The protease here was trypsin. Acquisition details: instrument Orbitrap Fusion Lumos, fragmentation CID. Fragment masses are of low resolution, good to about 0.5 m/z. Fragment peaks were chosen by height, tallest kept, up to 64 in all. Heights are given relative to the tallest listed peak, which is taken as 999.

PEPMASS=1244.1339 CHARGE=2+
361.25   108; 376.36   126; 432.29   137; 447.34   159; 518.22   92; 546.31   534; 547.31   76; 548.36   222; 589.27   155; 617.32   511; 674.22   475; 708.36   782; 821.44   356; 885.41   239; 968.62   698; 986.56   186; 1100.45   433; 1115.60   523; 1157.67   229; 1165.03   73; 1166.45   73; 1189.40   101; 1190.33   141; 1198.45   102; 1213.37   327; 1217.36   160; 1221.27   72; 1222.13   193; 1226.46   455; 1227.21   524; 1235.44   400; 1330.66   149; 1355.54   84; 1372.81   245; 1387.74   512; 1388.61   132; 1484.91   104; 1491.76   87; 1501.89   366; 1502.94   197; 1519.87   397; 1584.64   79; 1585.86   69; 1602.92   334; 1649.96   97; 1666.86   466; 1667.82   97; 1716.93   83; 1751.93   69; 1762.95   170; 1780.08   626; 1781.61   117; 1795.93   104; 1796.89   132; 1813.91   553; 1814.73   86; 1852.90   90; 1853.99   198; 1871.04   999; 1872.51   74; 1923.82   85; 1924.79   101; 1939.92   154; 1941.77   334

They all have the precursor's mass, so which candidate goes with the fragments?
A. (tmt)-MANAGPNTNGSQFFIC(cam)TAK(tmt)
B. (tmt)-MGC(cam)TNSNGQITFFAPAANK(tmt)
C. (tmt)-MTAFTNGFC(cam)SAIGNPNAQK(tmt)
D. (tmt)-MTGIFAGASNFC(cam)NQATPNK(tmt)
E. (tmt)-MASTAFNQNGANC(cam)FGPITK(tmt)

A.

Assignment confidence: 0.99
Peak identities: y15 at 1871.04 | y4 at 708.36 | y6 at 968.62 | b15 at 1780.08 | y14 at 1813.91 | b3 at 546.31 | y7 at 1115.60 | y10 at 1387.74 | b4 at 617.32 | b5 at 674.22 | b14 at 1666.86 | b9 at 1100.45 | p-H2O++ at 1235.44 | b13 at 1519.87 | y11 at 1501.89 | y5 at 821.44 | y12 at 1602.92 | y16 at 1941.77 | b12 at 1372.81 | b7 at 885.41 | b10 at 1157.67 | y3 at 548.36 | y15-NH3 at 1853.99 | y11 M+1 at 1502.94 | b8 at 986.56 | b15-NH3 at 1762.95 | y2 at 447.34 | a4 at 589.27 | b16 at 1939.92 | y9 at 1330.66 | b2 at 432.29 | y14-NH3 at 1796.89 | y10 M+1 at 1388.61 | y1 at 376.36 | b1 at 361.25 | y14-H2O at 1795.93 | y16-H2O M+1 at 1924.79 | b14 M+1 at 1667.82 | a3 at 518.22 | y15-H2O at 1852.90 | a13 at 1491.76 | y14 M+1 at 1814.73 | y16-H2O at 1923.82 | b12-NH3 at 1355.54 | y13 at 1716.93 | y12-H2O at 1584.64 | b3 M+1 at 547.31 | a15 at 1751.93